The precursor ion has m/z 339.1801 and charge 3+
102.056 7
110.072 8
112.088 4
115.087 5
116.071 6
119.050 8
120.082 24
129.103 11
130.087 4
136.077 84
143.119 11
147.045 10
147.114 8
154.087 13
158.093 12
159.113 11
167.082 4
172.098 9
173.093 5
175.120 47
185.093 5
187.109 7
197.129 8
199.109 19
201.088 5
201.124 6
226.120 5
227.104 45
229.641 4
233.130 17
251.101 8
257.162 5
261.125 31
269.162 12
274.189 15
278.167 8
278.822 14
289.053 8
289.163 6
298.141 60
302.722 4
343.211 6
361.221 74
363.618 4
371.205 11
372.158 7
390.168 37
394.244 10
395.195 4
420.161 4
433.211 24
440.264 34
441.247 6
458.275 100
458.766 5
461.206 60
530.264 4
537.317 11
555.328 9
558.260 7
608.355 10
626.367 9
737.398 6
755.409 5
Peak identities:
ion	m/z
y(1)	175.12
y(2)	274.19
y(3)	361.22
y(4)	458.28
y(4)²⁺	229.64
y(5)	555.33
y(5)²⁺	278.17
y(6)	626.37
y(7)	755.41
b(2)	261.13
b(3)	390.17
b(4)	461.21
b(5)	558.26
y(1)-NH3	158.09
y(2)-NH3	257.16
y(3)-H2O	343.21
y(4)-H2O	440.26
y(4)-NH3	441.25
y(5)-H2O	537.32
y(5)-H2O²⁺	269.16
y(6)-H2O	608.36
y(7)-H2O	737.40
b(3)-H2O	372.16
a(2)	233.13
a(4)	433.21
a(5)	530.26
internal SV-CO	159.11
internal PS-H2O	167.08
internal EA-CO	173.09
internal PS	185.09
internal SV	187.11
internal PE-CO	199.11
internal EA	201.09
internal PE	227.10
internal PEA	298.14
internal PEAP	395.20
E immonium	102.06
R-NH3 immonium	112.09
Y immonium	136.08
Candidate peptides:
  YPEAPPSVR (near certain, 99%)
Modified residues: none | Formula: C46H70N12O14 | Bonds covered: 7 of 8 | From protein: Ubiquitin-conjugating enzyme E2 variant 2 (UBE2V2, Q15819) | Protein positions: 73-81 | Species: Homo sapiens | Order taken from the database: Y1-P2

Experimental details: Sample source (organism): Homo sapiens. Proteolysis was carried out with trypsin. The data were collected using HCD fragmentation.